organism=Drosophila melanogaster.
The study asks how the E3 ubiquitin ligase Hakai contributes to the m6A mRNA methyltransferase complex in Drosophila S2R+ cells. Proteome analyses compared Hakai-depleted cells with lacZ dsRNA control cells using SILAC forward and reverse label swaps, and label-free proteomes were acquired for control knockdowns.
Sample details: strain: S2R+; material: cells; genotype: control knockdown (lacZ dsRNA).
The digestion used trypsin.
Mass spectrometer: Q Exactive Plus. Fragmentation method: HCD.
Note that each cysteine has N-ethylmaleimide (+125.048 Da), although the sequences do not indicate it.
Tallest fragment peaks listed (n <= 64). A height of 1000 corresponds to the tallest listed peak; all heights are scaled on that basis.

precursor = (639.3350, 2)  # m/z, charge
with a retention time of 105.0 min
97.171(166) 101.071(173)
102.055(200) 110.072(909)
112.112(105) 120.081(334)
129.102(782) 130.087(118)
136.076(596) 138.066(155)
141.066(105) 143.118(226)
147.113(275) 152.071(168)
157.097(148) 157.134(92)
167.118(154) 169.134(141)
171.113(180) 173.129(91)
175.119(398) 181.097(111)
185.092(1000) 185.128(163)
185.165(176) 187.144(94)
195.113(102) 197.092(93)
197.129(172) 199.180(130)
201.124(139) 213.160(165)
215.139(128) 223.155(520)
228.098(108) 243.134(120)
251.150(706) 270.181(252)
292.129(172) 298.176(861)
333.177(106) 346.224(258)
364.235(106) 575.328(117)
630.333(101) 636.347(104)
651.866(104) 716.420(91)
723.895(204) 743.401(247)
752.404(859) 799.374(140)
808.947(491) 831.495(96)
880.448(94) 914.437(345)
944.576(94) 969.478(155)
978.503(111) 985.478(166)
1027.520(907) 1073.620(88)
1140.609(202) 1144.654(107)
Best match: HLLYDVYQAR
Assignment confidence: 99%
Chemical formula: C59H88N16O16
Theoretical neutral mass: 1276.6564 Da
Matched intensity: 33%
Bonds covered: 5 of 9
Protein: yemanuclein (yem, P25992)
Neutral mass: 1276.655 Da
Annotated peaks: 175.12 -> y1 | 636.35 -> y5 | 914.44 -> y7 | 1027.52 -> y8 | 1140.61 -> y9 | 251.15 -> b2 | 364.24 -> b3 | 346.22 -> b3-H2O | 223.16 -> a2 | 630.33 -> precursor-H2O(2+) | 101.07 -> Imm-Q | 110.07 -> Imm-H | 136.08 -> Imm-Y